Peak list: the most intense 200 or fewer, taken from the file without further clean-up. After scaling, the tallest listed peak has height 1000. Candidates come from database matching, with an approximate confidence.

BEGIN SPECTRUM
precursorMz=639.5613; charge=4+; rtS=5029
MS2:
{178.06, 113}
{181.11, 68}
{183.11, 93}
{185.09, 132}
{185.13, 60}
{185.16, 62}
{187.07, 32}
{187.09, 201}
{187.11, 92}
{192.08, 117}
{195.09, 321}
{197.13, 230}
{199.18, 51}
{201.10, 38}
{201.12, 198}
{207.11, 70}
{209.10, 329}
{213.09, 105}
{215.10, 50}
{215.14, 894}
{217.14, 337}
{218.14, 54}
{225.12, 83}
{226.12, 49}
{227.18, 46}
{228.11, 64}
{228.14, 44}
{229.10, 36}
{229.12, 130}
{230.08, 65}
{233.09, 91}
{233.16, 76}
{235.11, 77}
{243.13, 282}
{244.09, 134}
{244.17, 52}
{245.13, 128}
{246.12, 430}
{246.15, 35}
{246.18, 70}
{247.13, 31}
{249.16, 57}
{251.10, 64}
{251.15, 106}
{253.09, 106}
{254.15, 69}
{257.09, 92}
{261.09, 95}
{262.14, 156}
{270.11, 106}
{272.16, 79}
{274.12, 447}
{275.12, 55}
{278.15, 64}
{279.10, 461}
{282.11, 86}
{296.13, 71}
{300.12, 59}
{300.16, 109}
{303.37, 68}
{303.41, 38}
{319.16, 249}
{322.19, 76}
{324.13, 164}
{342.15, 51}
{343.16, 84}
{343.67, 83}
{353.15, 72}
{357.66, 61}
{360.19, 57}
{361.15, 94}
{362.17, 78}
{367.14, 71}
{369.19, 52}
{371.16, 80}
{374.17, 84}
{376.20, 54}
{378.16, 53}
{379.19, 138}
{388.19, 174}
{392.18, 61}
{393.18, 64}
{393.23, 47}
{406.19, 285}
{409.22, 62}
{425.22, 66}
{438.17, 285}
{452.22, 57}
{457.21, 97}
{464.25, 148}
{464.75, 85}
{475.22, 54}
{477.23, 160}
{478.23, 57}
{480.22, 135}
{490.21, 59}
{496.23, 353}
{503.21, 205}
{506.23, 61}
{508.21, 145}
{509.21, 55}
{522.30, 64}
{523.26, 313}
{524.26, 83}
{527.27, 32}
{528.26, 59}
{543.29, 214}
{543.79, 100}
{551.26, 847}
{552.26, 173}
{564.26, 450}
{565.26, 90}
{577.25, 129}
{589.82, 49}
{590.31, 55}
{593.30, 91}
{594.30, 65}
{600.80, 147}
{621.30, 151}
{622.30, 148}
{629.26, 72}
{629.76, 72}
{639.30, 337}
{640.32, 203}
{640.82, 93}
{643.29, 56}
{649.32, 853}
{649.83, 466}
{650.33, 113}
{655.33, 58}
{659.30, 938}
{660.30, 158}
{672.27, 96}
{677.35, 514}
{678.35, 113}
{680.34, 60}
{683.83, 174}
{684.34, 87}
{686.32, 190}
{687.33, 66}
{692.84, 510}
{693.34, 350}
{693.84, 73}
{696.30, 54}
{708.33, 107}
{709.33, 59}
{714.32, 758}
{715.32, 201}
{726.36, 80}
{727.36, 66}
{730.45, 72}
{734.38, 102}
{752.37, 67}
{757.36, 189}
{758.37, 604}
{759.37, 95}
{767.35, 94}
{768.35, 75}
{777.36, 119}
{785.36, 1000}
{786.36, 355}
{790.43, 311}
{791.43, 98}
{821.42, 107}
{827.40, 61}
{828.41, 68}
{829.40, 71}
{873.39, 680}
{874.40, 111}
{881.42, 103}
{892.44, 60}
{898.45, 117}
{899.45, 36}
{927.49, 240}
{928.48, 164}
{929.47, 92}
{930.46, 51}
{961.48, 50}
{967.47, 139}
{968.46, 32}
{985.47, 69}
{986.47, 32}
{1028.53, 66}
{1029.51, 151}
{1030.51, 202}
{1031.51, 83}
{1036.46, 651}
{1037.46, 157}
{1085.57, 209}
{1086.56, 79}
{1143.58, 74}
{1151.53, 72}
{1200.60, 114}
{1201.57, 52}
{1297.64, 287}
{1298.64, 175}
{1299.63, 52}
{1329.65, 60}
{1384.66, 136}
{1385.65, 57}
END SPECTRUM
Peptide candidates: {"AHDGGIYAISWSPDGTHLLSASGDK": "almost certain, 99%"}
PTMs: none | Chemical formula: C112H167N31O38 | Monoisotopic mass: 2554.2088 Da | Precursor error: +2.8 ppm | Matched intensity: 53% | Bonds covered: 20 of 24 | Source protein: WD repeat domain 1 (WDR1, A0ABI7ZXA9) | Position in protein: 232-256 | Species: Felis catus | Residues whose order the peaks leave open: A1-H2, G15-T16, D24-K25
Assigned peaks:
m/z 181.11: a2
m/z 183.11: int(IS-18)
m/z 185.09: int(SP)
m/z 185.13: int(AI)
m/z 195.09: y4-17^2
m/z 199.18: int(LL-28)
m/z 201.12: int(IS)
m/z 207.11: int(YA-28)
m/z 209.10: b2
m/z 213.09: int(PD)
m/z 227.18: int(LL)
m/z 228.14: int(GGI)
m/z 230.08: int(DGG)
m/z 235.11: int(YA)
m/z 251.15: int(HL)
m/z 253.09: int(HD)
m/z 254.15: int(AIS-18)
m/z 262.14: y2
m/z 270.11: int(PDG)
m/z 272.16: int(AIS)
m/z 274.12: y6-17^2
m/z 282.11: int(SPD-18)
m/z 296.13: a3
m/z 300.12: int(SPD)
m/z 319.16: y3
m/z 324.13: b3
m/z 343.16: int(DGGI)
m/z 357.66: b7^2
m/z 361.15: int(SWS)
m/z 367.14: int(HDGG)
m/z 371.16: int(PDGT)
m/z 388.19: y4-18
m/z 393.18: b8^2
m/z 406.19: y4
m/z 409.22: int(GTHL)
m/z 438.17: b5
m/z 464.25: y9^2
m/z 464.75: y9^2 isotope
m/z 477.23: y5
m/z 478.23: y5 isotope
m/z 508.21: int(PDGTH)
m/z 509.21: int(PDGTH) isotope
m/z 523.26: a6
m/z 524.26: a6 isotope
m/z 543.29: y11^2
m/z 543.79: y11^2 isotope
m/z 551.26: b6
m/z 552.26: b6 isotope
m/z 564.26: y6
m/z 600.80: y12^2
m/z 621.30: int(PDGTHL)
m/z 649.32: y13^2
m/z 649.83: y13^2 isotope
m/z 650.33: y13^2 2nd isotope
m/z 677.35: y7
m/z 678.35: y7 isotope
m/z 683.83: y14-18^2
m/z 684.34: y14-18^2 isotope
m/z 686.32: a7
m/z 687.33: a7 isotope
m/z 692.84: y14^2
m/z 693.34: y14^2 isotope
m/z 693.84: y14^2 2nd isotope
m/z 696.30: b7-18
m/z 714.32: b7
m/z 715.32: b7 isotope
m/z 757.36: a8
m/z 767.35: b8-18
m/z 768.35: b8-18 isotope
m/z 777.36: y15-17^2
m/z 785.36: b8
m/z 786.36: b8 isotope
m/z 790.43: y8
m/z 791.43: y8 isotope
m/z 829.40: y16^2
m/z 898.45: b9
m/z 899.45: b9 isotope
m/z 927.49: y9
m/z 967.47: b10-18
m/z 968.46: b10-18 isotope
m/z 985.47: b10
m/z 986.47: b10 isotope
m/z 1085.57: y11
m/z 1200.60: y12
m/z 1297.64: y13
m/z 1298.64: y13 isotope
m/z 1384.66: y14
Looks chimeric with: IMEVIDAITTTAQSHQR/3 at m/z 638.67, with b2 245.13, b3 374.17, y4 527.27, y5 655.33, y9 1029.51

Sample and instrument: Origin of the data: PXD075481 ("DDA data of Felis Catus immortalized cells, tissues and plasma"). The sample was prepared from Felis catus. Resource study building a PeptideAtlas of the domestic cat proteome from immortalized feline cell lines, several tissues and serum using DDA proteomics. Tissues come from a single healthy cat, acquired as technical replicate runs; the aim is identification coverage, not comparison between groups. Tissue homogenized in 8 M urea, reduced (TCEP), alkylated (iodoacetamide), trypsin digested, C18 cleaned; nanoLC DDA on Q Exactive HF, mostly 4 h gradients, three replicate runs per tissue. The sample: material: brain tissue; health: healthy. Protease: trypsin. Fragmentation was carried out by HCD, with Q Exactive HF as the instrument.